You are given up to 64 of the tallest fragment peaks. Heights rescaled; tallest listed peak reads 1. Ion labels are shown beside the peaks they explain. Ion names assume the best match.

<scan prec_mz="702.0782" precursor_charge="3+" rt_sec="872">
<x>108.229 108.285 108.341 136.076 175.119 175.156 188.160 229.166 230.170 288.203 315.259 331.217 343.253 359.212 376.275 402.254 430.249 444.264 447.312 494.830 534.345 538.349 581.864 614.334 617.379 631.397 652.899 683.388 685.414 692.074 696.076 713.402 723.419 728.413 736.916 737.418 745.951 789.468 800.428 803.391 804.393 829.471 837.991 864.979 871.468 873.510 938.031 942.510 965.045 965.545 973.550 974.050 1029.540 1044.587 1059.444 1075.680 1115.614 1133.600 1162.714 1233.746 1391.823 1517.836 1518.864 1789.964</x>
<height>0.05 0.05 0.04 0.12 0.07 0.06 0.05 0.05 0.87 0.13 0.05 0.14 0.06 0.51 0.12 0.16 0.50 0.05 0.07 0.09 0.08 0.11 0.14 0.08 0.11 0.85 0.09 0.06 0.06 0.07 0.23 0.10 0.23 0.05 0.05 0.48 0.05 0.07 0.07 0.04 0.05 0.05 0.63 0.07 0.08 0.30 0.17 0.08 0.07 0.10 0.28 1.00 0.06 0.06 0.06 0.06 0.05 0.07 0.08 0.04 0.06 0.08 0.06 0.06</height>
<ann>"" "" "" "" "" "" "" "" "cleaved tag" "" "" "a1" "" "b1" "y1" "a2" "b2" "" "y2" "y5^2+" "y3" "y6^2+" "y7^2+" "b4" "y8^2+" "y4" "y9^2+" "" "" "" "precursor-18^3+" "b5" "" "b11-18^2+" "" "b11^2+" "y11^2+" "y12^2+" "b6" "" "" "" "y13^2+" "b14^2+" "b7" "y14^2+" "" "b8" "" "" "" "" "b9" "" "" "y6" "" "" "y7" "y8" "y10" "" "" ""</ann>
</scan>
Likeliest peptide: [+229.1629]-EAPSVSAASSK[+229.1629]PSAK[+229.1629]
Assignment confidence: almost certain, 99%
Competing matches: none
PTMs: a TMT 6/10/11-plex tag on the N-terminus, a TMT 6/10/11-plex tag on K11 and a TMT 6/10/11-plex tag on K15
Chemical formula: C83[13C]12H161N20[15N]3O29
Calculated mass: 2103.2144 Da
Error: -0.8 ppm
Explained intensity: 65%
Protein match: DNA polymerase delta subunit 3 (POLD3, Q5ZK28)
Observed mass: 2103.213 Da

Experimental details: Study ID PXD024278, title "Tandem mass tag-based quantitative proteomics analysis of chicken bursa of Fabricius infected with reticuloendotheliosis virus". The biological source of the sample is Gallus gallus. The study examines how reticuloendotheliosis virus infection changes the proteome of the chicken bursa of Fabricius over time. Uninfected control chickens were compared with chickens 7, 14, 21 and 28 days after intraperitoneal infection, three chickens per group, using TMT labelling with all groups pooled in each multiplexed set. The sample: strain: specific-pathogen-free chicken; material: bursa of Fabricius; fraction: 5. Digestion was done with trypsin. Fragment spectra were generated by HCD and measured on Q Exactive Plus.